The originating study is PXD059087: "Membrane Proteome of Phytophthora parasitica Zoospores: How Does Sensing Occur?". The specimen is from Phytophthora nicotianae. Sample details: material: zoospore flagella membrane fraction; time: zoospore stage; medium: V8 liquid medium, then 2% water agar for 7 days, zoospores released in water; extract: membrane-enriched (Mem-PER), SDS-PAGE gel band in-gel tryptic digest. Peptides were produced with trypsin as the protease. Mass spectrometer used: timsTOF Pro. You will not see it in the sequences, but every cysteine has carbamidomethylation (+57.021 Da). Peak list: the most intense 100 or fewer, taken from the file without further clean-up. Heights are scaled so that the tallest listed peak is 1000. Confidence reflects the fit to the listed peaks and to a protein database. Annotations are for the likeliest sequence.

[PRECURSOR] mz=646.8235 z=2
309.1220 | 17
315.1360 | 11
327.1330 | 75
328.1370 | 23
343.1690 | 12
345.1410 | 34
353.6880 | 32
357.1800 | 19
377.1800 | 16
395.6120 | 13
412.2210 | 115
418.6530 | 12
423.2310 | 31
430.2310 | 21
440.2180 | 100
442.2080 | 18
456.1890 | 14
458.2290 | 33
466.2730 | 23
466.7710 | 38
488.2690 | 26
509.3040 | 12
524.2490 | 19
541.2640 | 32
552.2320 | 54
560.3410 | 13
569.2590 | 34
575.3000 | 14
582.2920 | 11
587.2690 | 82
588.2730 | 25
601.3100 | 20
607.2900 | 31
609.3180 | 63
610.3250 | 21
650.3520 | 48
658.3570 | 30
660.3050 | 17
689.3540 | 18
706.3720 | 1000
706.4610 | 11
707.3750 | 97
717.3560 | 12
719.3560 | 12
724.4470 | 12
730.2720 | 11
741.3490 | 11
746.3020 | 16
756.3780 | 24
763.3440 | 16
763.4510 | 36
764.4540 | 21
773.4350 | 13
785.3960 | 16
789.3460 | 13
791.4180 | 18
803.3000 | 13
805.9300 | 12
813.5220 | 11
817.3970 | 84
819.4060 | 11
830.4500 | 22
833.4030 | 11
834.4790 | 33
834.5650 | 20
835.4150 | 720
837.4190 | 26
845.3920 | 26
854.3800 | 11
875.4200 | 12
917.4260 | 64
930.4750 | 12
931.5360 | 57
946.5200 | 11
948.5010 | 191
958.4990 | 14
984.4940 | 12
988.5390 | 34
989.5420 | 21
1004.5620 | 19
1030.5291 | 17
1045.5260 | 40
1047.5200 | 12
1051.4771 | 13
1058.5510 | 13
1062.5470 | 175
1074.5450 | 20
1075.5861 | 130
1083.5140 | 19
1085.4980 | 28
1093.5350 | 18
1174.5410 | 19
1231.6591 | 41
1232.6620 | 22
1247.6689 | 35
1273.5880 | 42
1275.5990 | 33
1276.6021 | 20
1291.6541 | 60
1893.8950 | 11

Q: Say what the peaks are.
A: {"423.23": "y3", "609.32": "y4", "706.37": "y5", "353.69": "y5²⁺", "835.42": "y6", "948.50": "y7", "1062.55": "y8", "582.29": "y9²⁺", "345.14": "b3", "458.23": "b4", "587.27": "b5", "689.35": "y5-NH3", "817.40": "y6-H2O", "930.48": "y7-H2O", "1045.53": "y8-NH3", "327.13": "b3-H2O", "440.22": "b4-H2O", "569.26": "b5-H2O", "430.23": "a4", "357.18": "NIE internal", "328.14": "b3-H2O+i", "588.27": "b5+i", "610.33": "y4+i", "707.38": "y5+i"}

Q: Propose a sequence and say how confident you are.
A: ETNIEPWFTR, 99%

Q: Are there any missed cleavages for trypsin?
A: The peptide contains none.

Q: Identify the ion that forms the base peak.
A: Identity of m/z 706.3720: y5 - the last 5 residues (PWFTR), charge 1+.

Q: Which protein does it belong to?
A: Prostaglandin E synthase 2 (AM588_10006820, A0A0W8D319), residues 316 to 325 (not unique: other genes encoding it, 4).